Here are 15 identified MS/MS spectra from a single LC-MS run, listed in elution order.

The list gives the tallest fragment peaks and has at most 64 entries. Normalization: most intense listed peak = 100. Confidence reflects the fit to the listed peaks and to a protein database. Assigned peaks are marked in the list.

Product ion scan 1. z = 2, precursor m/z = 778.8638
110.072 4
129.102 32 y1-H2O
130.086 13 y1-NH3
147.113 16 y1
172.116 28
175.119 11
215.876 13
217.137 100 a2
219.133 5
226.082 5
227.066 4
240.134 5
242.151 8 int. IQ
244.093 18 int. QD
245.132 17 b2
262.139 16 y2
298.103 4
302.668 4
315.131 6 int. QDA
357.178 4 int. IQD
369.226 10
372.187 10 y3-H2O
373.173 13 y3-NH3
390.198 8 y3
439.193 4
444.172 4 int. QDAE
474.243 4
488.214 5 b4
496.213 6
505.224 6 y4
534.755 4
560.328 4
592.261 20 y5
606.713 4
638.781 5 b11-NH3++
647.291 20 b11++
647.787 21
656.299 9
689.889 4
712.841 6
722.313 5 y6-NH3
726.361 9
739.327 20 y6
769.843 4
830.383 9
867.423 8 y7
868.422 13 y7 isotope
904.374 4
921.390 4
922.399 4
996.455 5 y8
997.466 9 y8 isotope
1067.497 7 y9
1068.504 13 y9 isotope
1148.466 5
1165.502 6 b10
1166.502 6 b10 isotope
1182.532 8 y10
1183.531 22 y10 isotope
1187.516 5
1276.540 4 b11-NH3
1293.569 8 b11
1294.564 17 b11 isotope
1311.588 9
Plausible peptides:
  MIQDAEKFSDQDK picked at isotope +2: probable, 95%

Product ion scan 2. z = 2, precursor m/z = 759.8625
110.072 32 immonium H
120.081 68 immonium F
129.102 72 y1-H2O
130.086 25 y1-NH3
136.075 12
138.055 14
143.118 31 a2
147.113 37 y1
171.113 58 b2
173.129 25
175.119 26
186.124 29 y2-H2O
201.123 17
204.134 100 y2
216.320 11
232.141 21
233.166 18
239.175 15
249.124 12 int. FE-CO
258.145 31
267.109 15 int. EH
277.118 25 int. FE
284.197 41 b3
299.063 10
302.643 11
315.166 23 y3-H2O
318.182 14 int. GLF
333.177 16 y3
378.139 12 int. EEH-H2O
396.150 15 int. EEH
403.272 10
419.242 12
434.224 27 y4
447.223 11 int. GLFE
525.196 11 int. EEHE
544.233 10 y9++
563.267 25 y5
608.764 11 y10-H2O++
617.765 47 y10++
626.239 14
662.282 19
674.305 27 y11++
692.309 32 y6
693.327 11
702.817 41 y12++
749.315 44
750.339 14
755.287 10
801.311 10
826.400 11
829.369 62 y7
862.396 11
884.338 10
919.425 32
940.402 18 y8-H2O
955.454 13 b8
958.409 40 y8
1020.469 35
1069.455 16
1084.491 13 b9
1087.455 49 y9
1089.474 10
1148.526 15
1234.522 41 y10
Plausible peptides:
  IGLFEEHEETEGK picked at isotope +1: secure, 99%

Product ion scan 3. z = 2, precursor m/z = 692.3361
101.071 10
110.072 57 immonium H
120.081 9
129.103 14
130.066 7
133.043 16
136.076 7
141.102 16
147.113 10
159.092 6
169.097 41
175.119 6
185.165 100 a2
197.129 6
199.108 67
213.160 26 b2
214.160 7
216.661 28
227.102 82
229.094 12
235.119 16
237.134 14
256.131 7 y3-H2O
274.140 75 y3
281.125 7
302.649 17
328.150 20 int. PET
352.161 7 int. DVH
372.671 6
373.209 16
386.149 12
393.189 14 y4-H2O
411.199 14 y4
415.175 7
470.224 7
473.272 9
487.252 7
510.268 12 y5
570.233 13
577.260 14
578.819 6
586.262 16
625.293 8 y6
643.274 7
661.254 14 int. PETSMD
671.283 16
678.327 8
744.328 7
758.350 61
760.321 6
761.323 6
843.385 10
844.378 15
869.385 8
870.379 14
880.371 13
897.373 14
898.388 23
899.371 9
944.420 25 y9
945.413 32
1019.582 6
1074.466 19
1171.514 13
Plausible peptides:
  VIPETSMDVHPAS picked at isotope +1: secure, 99%

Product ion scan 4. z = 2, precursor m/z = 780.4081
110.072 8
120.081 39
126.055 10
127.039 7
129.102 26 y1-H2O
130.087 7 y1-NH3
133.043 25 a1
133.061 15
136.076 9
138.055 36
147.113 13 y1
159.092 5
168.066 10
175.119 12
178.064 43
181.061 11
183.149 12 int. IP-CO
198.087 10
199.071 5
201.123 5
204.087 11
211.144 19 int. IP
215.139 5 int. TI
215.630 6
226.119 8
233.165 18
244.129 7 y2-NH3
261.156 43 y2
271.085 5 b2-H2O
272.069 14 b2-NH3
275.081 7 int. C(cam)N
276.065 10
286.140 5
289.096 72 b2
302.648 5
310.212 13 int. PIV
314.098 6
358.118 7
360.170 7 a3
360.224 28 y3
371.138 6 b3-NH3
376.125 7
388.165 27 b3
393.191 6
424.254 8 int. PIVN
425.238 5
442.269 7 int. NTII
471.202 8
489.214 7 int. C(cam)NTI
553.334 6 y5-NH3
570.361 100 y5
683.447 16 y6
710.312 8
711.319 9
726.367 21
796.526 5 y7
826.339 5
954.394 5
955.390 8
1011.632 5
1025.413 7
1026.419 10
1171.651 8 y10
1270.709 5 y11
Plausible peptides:
  C(cam)QVC(cam)NTIIPIVNK picked at isotope +1: secure, 99%

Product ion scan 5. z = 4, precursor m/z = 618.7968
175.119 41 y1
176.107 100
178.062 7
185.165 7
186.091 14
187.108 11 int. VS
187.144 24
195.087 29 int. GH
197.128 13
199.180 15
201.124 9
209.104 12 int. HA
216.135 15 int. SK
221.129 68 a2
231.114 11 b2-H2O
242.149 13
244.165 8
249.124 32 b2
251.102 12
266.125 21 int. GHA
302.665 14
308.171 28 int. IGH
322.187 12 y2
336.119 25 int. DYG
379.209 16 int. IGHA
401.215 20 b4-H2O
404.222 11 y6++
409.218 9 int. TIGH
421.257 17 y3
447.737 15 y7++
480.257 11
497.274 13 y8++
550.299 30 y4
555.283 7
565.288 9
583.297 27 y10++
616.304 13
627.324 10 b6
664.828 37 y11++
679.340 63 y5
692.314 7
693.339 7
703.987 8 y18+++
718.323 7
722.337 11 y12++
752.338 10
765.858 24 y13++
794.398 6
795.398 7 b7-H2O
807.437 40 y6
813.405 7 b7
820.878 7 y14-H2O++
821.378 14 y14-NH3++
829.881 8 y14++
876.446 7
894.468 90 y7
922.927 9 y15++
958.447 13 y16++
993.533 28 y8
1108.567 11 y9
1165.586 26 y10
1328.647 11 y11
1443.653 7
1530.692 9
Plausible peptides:
  FTIGHAWQSDYGDVSKEEVFR picked at isotope +1: secure, 99%

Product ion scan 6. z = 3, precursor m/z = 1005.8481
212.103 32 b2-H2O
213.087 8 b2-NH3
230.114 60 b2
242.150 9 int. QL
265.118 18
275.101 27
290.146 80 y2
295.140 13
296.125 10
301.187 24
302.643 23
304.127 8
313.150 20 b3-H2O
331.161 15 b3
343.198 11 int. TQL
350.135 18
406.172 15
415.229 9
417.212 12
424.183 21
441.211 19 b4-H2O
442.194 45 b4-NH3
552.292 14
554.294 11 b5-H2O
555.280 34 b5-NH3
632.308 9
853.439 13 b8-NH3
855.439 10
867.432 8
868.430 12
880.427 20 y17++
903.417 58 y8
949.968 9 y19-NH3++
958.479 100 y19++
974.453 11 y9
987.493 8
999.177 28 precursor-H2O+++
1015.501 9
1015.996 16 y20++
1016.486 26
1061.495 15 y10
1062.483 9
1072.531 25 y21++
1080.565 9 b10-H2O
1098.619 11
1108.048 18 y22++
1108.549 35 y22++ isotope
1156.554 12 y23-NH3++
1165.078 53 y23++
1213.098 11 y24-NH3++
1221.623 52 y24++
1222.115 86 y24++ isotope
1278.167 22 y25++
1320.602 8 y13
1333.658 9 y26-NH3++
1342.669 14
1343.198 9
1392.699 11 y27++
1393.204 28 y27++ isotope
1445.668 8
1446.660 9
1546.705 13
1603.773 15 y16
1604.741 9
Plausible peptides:
  QTTQLLNALDGVRPSVSTASAPSTNVDDR picked at isotope +2: secure, 99%

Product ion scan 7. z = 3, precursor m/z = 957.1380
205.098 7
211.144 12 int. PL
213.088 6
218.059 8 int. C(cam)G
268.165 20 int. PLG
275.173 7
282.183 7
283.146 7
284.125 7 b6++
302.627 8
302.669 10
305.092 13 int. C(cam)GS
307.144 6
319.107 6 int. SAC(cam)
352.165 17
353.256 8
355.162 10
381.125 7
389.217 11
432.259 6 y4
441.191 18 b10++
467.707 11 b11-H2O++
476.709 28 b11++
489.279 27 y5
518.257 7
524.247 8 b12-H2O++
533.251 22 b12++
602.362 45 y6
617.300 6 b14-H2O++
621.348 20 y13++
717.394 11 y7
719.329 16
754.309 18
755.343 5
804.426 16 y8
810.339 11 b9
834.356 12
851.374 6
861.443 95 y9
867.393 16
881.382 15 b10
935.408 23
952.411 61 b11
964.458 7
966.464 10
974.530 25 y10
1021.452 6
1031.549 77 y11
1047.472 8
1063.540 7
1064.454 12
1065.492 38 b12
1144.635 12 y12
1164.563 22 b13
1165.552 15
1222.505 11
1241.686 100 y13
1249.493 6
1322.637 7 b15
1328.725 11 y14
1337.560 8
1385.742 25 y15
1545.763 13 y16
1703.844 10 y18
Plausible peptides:
  TPHGSSGGEAALVSAC(cam)GSPLGLGSDLGGSIR picked at isotope +2: secure, 99%

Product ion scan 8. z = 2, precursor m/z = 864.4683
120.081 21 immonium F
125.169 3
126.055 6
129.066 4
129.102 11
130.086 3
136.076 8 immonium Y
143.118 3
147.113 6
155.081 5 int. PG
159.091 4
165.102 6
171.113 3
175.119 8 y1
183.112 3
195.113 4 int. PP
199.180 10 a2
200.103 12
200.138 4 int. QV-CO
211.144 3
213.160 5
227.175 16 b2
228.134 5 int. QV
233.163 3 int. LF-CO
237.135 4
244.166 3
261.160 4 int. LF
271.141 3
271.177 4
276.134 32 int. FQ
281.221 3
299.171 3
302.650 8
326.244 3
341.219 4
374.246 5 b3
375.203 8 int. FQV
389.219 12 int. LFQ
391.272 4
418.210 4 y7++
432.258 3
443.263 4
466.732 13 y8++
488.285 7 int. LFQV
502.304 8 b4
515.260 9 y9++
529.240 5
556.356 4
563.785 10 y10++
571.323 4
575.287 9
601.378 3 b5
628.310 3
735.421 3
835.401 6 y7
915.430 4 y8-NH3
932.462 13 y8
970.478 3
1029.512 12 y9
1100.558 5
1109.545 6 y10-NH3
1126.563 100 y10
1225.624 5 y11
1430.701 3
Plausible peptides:
  LLFQVPPPPGQSYQR picked at isotope +1: secure, 99%

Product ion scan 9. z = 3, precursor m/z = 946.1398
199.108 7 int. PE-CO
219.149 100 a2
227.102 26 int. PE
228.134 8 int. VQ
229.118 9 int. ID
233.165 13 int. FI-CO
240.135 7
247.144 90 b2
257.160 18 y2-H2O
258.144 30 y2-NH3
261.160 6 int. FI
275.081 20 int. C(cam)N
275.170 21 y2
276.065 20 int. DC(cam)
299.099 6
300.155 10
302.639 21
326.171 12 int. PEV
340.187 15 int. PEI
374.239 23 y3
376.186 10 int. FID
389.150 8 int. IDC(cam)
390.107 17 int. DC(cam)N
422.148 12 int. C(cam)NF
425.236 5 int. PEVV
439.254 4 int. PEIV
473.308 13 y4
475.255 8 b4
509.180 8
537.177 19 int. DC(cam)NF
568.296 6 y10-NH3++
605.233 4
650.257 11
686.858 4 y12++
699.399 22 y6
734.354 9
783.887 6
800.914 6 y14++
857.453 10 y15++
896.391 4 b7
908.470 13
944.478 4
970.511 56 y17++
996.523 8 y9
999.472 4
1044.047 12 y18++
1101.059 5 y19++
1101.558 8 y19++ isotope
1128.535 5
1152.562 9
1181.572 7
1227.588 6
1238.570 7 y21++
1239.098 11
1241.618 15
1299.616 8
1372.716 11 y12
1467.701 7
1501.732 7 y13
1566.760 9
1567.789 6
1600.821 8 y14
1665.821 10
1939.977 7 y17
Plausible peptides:
  VFIDC(cam)NFPEIVEGYRPAEPEVVQK picked at isotope +1: secure, 99%

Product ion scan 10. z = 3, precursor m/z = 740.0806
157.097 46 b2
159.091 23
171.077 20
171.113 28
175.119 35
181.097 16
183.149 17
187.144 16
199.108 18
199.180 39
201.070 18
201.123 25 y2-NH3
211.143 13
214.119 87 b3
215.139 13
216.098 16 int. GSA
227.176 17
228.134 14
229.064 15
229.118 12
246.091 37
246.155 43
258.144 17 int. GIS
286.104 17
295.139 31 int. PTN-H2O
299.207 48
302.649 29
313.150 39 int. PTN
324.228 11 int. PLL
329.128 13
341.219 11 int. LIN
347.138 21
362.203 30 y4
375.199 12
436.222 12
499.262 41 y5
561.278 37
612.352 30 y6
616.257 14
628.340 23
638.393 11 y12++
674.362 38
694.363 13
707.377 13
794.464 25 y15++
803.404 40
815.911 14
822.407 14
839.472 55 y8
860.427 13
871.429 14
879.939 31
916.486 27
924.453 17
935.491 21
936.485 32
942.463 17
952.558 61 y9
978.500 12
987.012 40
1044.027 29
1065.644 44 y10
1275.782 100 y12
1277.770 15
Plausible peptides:
  GVGISTDPTNPLLINILHGSAK picked at isotope +1: probable, 90%

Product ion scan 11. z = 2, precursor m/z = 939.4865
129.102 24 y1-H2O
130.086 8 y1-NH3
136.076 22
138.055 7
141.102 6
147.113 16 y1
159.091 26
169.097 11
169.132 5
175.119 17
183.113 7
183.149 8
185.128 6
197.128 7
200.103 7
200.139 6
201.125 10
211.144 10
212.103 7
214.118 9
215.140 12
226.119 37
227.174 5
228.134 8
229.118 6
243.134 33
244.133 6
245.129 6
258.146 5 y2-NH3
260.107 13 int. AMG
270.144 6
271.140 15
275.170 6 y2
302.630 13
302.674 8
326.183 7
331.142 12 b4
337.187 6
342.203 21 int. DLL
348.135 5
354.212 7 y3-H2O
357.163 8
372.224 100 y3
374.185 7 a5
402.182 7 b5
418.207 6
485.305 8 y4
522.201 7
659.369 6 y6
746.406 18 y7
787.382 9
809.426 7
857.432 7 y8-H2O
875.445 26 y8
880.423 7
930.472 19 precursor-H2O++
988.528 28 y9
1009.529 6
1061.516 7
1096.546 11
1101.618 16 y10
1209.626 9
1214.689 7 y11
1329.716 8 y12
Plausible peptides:
  AAMGAFDLLIESSSLPQK: secure, 99%

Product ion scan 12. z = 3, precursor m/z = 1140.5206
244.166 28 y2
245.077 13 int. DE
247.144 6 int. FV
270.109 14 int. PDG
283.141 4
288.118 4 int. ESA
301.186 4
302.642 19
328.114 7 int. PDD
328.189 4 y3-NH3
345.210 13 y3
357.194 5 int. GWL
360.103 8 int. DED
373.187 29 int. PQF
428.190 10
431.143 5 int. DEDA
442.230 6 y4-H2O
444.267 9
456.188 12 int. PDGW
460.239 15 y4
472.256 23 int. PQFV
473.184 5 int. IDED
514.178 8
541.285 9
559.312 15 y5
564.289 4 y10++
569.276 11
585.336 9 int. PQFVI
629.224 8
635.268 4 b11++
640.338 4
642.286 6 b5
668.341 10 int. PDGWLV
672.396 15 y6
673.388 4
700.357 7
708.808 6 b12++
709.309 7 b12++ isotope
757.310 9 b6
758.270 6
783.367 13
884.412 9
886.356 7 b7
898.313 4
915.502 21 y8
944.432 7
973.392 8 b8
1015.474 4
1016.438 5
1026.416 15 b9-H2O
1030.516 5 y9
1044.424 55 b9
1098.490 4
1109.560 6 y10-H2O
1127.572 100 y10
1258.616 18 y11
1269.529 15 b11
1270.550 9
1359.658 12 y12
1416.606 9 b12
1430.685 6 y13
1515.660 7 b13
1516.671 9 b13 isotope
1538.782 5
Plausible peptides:
  KPDDWDESAPQFVIDEDATMPDGWLVDTPK picked at isotope +2: secure, 99%

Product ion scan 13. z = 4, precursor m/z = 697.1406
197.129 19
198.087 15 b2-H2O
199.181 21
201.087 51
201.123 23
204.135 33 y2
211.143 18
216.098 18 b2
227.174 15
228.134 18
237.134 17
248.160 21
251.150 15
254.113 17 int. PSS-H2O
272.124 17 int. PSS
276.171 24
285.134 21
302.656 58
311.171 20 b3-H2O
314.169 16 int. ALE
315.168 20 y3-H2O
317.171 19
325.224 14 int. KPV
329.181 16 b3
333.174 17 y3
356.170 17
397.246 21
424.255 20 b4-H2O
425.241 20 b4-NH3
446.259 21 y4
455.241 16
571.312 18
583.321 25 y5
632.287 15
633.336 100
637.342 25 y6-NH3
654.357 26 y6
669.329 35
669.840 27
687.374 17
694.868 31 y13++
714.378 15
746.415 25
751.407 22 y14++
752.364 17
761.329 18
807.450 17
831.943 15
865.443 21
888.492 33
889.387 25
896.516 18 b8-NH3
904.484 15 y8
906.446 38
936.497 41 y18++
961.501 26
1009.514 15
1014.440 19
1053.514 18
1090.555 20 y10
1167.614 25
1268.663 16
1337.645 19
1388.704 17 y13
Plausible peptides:
  QSLIFKPVPSSVLNALEGHLAHLEGK picked at isotope +1: probable, 90%

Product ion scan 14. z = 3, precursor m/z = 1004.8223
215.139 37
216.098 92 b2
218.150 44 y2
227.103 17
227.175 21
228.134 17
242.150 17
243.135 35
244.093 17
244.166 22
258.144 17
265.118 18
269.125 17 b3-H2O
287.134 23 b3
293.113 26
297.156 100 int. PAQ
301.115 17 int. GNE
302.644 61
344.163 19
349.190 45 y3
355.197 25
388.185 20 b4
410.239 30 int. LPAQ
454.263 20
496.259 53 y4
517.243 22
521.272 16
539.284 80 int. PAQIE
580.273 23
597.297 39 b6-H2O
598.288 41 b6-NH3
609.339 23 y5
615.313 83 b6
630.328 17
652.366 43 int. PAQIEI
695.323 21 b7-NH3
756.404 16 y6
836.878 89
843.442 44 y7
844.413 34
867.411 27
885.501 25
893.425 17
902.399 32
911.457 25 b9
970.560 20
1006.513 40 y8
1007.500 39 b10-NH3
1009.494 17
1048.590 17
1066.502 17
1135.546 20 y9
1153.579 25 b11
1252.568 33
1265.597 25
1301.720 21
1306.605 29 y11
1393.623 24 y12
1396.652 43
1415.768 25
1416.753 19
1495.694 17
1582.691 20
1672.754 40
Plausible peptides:
  NTATNLPAQIEIYSTSGNEYSFLFMAK picked at isotope +2: secure, 98%

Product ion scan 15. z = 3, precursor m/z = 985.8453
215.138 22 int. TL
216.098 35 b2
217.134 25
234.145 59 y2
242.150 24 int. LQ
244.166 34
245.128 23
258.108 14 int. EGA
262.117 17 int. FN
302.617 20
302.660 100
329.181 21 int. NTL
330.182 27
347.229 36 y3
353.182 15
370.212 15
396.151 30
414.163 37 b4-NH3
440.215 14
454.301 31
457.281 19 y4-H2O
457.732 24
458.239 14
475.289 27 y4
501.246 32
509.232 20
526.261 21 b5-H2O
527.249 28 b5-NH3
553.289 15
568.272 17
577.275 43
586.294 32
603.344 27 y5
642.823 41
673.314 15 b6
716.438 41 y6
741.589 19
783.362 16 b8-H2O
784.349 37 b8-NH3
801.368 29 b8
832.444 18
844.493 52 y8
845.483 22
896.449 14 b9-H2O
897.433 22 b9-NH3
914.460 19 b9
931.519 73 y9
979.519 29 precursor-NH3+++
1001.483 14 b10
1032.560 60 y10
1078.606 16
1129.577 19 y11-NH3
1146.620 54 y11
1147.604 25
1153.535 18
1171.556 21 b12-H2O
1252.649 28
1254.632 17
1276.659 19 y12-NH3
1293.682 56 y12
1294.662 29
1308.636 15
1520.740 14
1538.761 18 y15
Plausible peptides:
  QSNTLEGALSSTILSSAFNTSGALQQLSK picked at isotope +2: secure, 99%

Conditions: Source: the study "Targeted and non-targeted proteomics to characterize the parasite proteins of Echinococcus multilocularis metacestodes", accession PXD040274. The analysed material came from Echinococcus multilocularis. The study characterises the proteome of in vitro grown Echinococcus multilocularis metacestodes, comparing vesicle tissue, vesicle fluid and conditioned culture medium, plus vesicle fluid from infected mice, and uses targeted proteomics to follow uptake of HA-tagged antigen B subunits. The sample: material: metacestode vesicle tissue; method: nanoLC C18, Q Exactive, data-dependent label-free. The enzyme used for digestion was trypsin. Ions fragmented via HCD.